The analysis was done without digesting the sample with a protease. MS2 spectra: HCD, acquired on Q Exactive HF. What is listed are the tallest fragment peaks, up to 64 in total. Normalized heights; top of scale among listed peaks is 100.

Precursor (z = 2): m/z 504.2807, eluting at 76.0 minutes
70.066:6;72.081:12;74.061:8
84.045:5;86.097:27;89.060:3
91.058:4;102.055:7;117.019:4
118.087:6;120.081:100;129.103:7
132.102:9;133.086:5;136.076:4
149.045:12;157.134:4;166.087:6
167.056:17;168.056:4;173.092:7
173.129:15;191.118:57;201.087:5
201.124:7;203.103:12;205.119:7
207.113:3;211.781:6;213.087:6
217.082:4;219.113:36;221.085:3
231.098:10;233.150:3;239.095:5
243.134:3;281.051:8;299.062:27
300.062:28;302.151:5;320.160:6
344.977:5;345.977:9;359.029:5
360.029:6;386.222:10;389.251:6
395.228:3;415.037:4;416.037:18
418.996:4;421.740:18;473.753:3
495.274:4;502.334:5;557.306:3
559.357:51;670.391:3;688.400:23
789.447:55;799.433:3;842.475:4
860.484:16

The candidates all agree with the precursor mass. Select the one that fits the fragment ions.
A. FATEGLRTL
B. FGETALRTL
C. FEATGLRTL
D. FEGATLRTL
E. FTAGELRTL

A, FATEGLRTL.

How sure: 0.99
Matched peaks: y1 +L at 132.102, y2 +T at 233.150, y3 +R at 389.251, y4 +L at 502.334, y5 +G at 559.357, y6 +E at 688.400, y7 +T at 789.447, y7(2+) at 395.228, y8 +A at 860.484, b2 +FA at 219.113, b3 +T at 320.160, y6-H2O at 670.391, y7-H2O(2+) at 386.222, y8-H2O at 842.475, y8-H2O(2+) at 421.740, b3-H2O at 302.151, a2 at 191.118, parent-H2O(2+) at 495.274, internal-AT at 173.092, internal-TE-CO at 203.103, internal-TE-H2O at 213.087, internal-TE at 231.098, imm. T at 74.061, imm. E-H2O at 84.045, imm. L/I at 86.097, imm. E at 102.055, imm. F at 120.081